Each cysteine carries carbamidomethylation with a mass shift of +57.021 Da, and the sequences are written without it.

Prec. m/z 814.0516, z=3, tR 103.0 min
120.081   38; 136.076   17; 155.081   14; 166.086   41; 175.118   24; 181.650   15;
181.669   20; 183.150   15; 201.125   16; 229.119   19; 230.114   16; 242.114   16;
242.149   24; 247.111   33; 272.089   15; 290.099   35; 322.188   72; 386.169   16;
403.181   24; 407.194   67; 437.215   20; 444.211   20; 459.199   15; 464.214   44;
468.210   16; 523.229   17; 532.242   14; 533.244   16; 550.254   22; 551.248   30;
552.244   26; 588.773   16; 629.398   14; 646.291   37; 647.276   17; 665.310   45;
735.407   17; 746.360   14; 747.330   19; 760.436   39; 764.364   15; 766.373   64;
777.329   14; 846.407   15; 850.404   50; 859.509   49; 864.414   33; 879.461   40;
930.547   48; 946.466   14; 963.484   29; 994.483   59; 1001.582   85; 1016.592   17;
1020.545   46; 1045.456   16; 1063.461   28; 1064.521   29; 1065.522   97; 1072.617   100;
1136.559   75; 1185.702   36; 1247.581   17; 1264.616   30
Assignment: VM[+15.9949]VGDGAMGTQLQAADLTLDDFR
ID confidence: 0.98
Modifications: oxidation on M2; Molecular formula: C102H166N28O37S2; Mass error: -3.3 ppm; Share of listed intensity explained: 35%; Bond coverage: 14 of 22; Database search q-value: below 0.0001; Protein: Methionine synthase (metH, O33259); Position in protein: 21-43; Precursor neutral mass: 2439.133 Da; Residues the ladder does not order: V1-M2, V3-A7, G9-Q11, T18-L19
Peak identities:
120.081   38 [Imm-F]; 136.076   17 [?]; 155.081   14 [?]; 166.086   41 [?]; 175.118   24 [y1+]; 181.650   15 [?];
181.669   20 [?]; 183.150   15 [?]; 201.125   16 [?]; 229.119   19 [?]; 230.114   16 [?]; 242.114   16 [?];
242.149   24 [?]; 247.111   33 [b2+]; 272.089   15 [?]; 290.099   35 [?]; 322.188   72 [y2+]; 386.169   16 [internal QAAD];
403.181   24 [?]; 407.194   67 [?]; 437.215   20 [y3+]; 444.211   20 [?]; 459.199   15 [?]; 464.214   44 [?];
468.210   16 [?]; 523.229   17 [?]; 532.242   14 [?]; 533.244   16 [?]; 550.254   22 [?]; 551.248   30 [?];
552.244   26 [y4+]; 588.773   16 [?]; 629.398   14 [?]; 646.291   37 [b7+]; 647.276   17 [?]; 665.310   45 [?];
735.407   17 [?]; 746.360   14 [?]; 747.330   19 [?]; 760.436   39 [?]; 764.364   15 [?]; 766.373   64 [y6+];
777.329   14 [b8+]; 846.407   15 [?]; 850.404   50 [?]; 859.509   49 [?]; 864.414   33 [?]; 879.461   40 [y7+];
930.547   48 [?]; 946.466   14 [?]; 963.484   29 [?]; 994.483   59 [y8+]; 1001.582   85 [?]; 1016.592   17 [?];
1020.545   46 [?]; 1045.456   16 [b11-H2O+]; 1063.461   28 [b11+]; 1064.521   29 [?]; 1065.522   97 [y9+]; 1072.617   100 [?];
1136.559   75 [y10+]; 1185.702   36 [?]; 1247.581   17 [y11-NH3+]; 1264.616   30 [y11+]
Looks chimeric with: LDSQLAAAVMGIQAIK [z=2] - b2+ 229.119, b4+ 444.211, y6+ 629.398, y7+ 760.436, y8+ 859.509, y9+ 930.547, y10+ 1001.582, y11+ 1072.617, y12+ 1185.702

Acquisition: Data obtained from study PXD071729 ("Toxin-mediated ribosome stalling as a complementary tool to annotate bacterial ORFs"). Source species: Mycobacterium tuberculosis H37Rv. Proteolysis: trypsin. Source instrument: Orbitrap Eclipse.